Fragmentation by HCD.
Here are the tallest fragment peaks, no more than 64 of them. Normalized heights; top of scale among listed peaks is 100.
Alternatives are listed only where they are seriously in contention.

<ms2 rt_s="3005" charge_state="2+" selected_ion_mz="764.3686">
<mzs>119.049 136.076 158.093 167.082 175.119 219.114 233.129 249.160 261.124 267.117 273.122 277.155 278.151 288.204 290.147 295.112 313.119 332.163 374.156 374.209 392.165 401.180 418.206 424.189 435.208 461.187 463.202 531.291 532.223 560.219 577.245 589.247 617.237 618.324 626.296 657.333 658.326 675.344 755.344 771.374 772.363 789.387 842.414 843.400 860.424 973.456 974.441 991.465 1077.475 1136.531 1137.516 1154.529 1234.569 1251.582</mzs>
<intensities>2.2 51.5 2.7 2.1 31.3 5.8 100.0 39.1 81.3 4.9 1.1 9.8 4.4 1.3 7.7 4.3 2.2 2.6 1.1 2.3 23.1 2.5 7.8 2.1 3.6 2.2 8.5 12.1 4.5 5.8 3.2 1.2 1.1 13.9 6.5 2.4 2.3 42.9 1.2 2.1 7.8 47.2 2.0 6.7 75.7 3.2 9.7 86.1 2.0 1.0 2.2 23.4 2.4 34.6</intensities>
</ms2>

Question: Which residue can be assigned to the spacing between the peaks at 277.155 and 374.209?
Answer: The residue matching the gap of 97.054 is proline (P), residue mass 97.053.

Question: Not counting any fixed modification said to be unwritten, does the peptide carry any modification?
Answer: No, none.

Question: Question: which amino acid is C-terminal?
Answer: Arginine, written R.

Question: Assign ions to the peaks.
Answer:
175.12: y1
290.15: y2
418.21: y3
531.29: y4
618.32: y5
675.34: y6
789.39: y7
860.42: y8
991.47: y9
1154.53: y10
1251.58: y11
626.30: y11^2+
277.16: b2
374.21: b3
158.09: y1-17
273.12: y2-17
401.18: y3-17
657.33: y6-18
771.37: y7-18
772.36: y7-17
842.41: y8-18
843.40: y8-17
973.46: y9-18
974.44: y9-17
249.16: a2
233.13: int(YP-28)
261.12: int(YP)
267.12: int(YM-28)
295.11: int(YM)
392.17: int(PYM)
424.19: int(YPY)
463.20: int(PYMA)
577.25: int(PYMAN)
136.08: immonium Y

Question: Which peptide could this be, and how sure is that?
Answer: IYPYMANGSLQDR (0.99)

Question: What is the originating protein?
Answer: Interleukin-1 receptor-associated kinase-like 2 (IRAK2, O43187), residues 285 to 297.

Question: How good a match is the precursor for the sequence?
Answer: The deviation from the calculated m/z of 764.3667 is +2.5 ppm.

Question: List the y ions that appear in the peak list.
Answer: y1, y2, y3, y4, y5, y6, y7, y8, y9, y10 and y11.